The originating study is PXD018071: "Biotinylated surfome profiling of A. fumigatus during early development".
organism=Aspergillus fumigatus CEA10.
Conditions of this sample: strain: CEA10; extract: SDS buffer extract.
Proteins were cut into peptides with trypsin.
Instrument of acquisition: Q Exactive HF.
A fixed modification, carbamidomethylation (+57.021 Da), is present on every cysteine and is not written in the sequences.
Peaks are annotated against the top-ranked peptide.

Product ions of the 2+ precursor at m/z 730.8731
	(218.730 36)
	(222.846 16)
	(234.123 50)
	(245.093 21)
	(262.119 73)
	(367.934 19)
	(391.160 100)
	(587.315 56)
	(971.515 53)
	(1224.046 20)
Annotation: [(587.315, "y6"), (971.515, "y10"), (262.119, "b2"), (391.160, "b3"), (245.093, "b2-NH3"), (234.123, "a2")]
Peptide: NFEVPSVTPAANSK [90%]
PTMs: none
Mass error: +0.6 ppm
Explained intensity: 79%
Species: Aspergillus fumigatus
Measured neutral mass: 1459.732 Da